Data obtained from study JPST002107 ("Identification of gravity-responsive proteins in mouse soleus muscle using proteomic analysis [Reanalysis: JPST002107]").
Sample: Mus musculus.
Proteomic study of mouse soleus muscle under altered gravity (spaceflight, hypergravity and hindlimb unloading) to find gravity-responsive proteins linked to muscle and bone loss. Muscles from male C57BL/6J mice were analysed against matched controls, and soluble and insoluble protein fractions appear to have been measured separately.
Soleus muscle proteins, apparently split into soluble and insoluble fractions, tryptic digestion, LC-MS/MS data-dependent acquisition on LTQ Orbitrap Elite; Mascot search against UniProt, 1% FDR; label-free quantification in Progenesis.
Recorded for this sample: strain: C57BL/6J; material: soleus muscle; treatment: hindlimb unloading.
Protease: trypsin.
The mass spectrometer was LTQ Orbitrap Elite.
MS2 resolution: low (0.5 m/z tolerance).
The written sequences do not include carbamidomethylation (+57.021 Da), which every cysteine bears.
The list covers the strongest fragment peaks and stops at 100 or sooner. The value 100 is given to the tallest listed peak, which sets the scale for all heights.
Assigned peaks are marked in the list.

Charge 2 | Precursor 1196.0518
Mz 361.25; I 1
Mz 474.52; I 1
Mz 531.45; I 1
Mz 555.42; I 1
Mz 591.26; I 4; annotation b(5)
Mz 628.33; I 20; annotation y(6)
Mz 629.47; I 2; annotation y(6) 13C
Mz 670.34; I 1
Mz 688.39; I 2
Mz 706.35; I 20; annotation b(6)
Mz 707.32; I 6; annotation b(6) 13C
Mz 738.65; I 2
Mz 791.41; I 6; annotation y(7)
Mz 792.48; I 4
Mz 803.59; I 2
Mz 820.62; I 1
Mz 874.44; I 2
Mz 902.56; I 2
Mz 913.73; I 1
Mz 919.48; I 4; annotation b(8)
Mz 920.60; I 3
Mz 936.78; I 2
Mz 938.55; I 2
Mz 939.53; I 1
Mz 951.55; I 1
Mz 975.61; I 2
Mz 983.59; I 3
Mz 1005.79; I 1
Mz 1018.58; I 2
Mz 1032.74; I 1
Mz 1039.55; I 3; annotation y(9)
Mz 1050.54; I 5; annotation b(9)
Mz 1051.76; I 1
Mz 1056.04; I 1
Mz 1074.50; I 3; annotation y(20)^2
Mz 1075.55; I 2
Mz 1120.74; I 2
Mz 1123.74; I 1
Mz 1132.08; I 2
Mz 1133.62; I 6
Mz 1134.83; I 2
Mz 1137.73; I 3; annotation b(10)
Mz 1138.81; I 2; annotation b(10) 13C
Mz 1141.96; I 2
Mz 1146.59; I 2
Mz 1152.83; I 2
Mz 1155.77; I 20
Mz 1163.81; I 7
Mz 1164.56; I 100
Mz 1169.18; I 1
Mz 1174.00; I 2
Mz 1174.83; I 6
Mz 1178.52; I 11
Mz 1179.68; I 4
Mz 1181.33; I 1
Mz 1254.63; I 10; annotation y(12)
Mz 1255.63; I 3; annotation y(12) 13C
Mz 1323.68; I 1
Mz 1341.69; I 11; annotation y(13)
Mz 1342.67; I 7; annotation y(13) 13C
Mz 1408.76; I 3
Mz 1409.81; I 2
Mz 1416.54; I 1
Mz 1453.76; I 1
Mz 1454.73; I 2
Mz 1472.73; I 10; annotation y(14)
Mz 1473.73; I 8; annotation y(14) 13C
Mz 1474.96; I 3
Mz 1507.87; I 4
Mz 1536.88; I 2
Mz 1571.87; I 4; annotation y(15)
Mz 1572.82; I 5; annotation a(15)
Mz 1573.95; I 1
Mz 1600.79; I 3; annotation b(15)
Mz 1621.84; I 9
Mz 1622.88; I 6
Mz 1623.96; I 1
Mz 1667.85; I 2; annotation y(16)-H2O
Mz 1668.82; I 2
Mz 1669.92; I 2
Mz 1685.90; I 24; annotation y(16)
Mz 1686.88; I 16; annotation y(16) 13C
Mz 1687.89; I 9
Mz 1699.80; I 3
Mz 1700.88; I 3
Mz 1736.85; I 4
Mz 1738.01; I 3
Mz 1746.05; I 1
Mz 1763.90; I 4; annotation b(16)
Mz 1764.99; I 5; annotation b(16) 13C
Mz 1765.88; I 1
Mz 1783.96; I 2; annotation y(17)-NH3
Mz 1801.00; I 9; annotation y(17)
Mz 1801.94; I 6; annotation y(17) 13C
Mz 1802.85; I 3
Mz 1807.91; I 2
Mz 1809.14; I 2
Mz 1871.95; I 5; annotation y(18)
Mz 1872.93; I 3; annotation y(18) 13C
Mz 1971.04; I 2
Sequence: KDLYAN[+0.9840]NVMSGGTTM[+15.9949]YPGIADR, probability 95% / KDLYANN[+0.9840]VMSGGTTM[+15.9949]YPGIADR, probability 5%
The doubt is over which residue is modified.
Mods: deamidation on N6 and oxidation on M15 | Backbone bonds with an ion: 11 of 21 | Source protein: Actin, alpha skeletal muscle (Acta1, P68134) | Protein positions: 293-314 | Observed mass: 2390.089 Da